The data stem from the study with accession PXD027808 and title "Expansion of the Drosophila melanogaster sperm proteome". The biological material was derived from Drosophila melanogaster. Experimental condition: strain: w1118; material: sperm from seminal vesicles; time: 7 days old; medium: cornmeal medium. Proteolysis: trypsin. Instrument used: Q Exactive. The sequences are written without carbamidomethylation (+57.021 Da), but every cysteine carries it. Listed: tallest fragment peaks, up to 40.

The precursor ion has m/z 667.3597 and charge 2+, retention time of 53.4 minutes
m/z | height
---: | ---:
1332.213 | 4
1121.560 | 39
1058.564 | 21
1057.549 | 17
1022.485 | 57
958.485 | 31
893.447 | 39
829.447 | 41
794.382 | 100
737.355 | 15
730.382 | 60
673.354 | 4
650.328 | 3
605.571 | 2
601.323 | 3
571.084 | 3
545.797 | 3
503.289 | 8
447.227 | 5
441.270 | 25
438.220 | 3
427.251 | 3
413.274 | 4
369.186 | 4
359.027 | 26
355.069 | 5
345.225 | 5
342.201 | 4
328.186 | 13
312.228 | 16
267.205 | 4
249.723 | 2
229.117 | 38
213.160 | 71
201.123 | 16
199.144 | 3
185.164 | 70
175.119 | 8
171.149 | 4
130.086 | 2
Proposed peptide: LVVEVGSM(ox)ASGIR - 99%
Theoretical neutral mass: 1332.7071 Da
Explained intensity: 83%
Bond coverage: 9 of 12
Protein's organism: Drosophila melanogaster
Assigned peaks: VV-CO internal 171.149 | y1 175.119 | a2 185.164 | VV internal 199.144 | VE-CO internal 201.123 | b2 213.160 | VE internal 229.117 | b3 312.228 | VVE internal 328.186 | y3 345.225 | y7^2 369.186 | a4 413.274 | y9-H2O^2 438.220 | b4 441.270 | y9^2 447.227 | y5 503.289 | y6 650.328 | y8-CH4SO 730.382 | y7 737.355 | y8 794.382 | y9-CH4SO 829.447 | y9 893.447 | y10 1022.485 | y11 1121.560